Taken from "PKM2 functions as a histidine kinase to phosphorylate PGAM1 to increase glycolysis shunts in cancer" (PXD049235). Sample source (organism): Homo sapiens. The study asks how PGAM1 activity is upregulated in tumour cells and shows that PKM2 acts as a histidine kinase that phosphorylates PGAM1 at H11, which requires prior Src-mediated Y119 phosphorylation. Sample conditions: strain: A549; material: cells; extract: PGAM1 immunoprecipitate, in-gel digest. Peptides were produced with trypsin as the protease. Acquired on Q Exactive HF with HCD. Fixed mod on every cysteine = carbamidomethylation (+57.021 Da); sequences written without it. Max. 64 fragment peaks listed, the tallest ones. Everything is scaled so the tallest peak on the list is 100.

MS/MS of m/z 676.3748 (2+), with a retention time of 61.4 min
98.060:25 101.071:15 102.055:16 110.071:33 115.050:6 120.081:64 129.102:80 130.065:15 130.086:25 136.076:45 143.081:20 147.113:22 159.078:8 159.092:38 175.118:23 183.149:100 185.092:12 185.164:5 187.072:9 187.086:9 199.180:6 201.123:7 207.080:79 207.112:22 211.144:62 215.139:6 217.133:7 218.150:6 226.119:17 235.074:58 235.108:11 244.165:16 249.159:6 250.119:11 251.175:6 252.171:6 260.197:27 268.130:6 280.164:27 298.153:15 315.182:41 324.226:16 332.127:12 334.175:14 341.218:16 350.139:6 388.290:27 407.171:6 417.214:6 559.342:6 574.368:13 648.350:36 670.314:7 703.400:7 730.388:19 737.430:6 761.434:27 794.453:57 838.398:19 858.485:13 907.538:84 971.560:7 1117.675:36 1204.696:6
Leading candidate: M(+15.99)SPILGYWKIK
Probability correct: 99%
Calculated mass: 1350.7370 Da; Mass error: -1.4 ppm; Matched intensity: 47%; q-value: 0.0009; Organism: Schistosoma japonicum; Measured neutral mass: 1350.735 Da
Fragment assignments:
129.10 y1-H2O
130.09 y1-NH3
136.08 immonium Y
147.11 y1
159.09 immonium W
207.08 a2
235.07 b2
260.20 y2
268.13 b3-CH4SO
324.23 PIL internal
332.13 b3
334.18 LGY internal
388.29 y3
407.17 GYW internal
559.34 y9++
574.37 y4
730.39 PILGYW internal
737.43 y5
794.45 y6
907.54 y7
1117.68 y9
1204.70 y10